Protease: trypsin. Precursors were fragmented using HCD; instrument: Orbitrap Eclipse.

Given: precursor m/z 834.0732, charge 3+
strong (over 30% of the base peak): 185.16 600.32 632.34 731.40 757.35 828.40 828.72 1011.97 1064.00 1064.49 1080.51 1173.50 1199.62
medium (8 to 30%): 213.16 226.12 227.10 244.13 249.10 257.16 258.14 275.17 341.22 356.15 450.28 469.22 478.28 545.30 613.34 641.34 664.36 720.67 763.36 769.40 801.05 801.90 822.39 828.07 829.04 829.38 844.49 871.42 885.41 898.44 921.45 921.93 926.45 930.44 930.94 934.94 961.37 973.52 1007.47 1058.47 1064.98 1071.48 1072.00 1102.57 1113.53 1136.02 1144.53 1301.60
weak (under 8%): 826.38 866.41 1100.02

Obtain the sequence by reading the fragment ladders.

The neutral mass of the precursor (m/z 834.0732, 3+) is 2499.198 Da.

y series, C-terminal residue first, counted from water plus a proton (19.018):
y2 275.17: +256.15 = perhaps K + Q (order unknown)
y? 545.30: +270.13 = perhaps N + R (order unknown)
y? 632.34: +87.04 = S
y? 731.40: +99.06 = V
y? 844.49: +113.09 = L/I
y? 973.52: +129.03 = E
y? 1102.57: +129.05 = E
y? 1199.62: +97.05 = P
From the last y ion to the whole peptide (MH+): 1300.59 = a gap of unknown composition

b-ion series, N-terminus onward, starting at 1.007 (a proton):
b2 213.16: +212.15 = perhaps L/I + V (order unknown)
b3 341.22: +128.06 = Q
b4 478.28: +137.06 = H
b5 641.34: +163.06 = Y
b6 769.40: +128.06 = Q
b7 898.44: +129.04 = E
b8 1058.47: +160.03 = C(+57.02)
b9 1173.50: +115.03 = D
b10 1301.60: +128.10 = K

Reading, N- to C-terminus: [gap 212.15]QHYQEC[+57.0215]DKPEELVS[gap 270.13][gap 256.15] (unresolved stretches are given as masses). Mass does not tell L from I, so L stands for either.

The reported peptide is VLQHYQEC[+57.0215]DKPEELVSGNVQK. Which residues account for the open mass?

VL weighs 212.152, for the gap of 212.15.
GNV weighs 270.133, for the gap of 270.13.
QK weighs 256.154, for the gap of 256.15.
The peptide's calculated mass is 2499.206 Da.

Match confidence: 99%
Annotation: 185.16 = a2 | 213.16 = b2 | 227.10 = internal PE | 244.13 = internal DK | 257.16 = y2-H2O | 258.14 = y2-NH3 | 275.17 = y2 | 341.22 = b3 | 356.15 = internal PEE | 450.28 = a4 | 478.28 = b4 | 545.30 = y5 | 600.32 = y11 2+ | 613.34 = a5 | 632.34 = y6 | 641.34 = b5 | 664.36 = y12 2+ | 720.67 = y18 3+ | 731.40 = y7 | 763.36 = y19 3+ | 769.40 = b6 | 801.05 = y20 3+ | 801.90 = y14 2+ | 828.07 = precursor-H2O 3+ | 828.40 = precursor-NH3 3+ | 844.49 = y8 | 866.41 = y15 2+ | 885.41 = b14 2+ | 898.44 = b7 | 921.93 = y16-NH3 2+ | 930.44 = y16 2+ | 930.94 = y16 2+ 13C | 934.94 = b15 2+ | 973.52 = y9 | 1011.97 = y17 2+ | 1058.47 = b8 | 1072.00 = y18-NH3 2+ | 1080.51 = y18 2+ | 1102.57 = y10 | 1113.53 = b19 2+ | 1136.02 = y19-NH3 2+ | 1144.53 = y19 2+ | 1173.50 = b9 | 1199.62 = y11 | 1301.60 = b10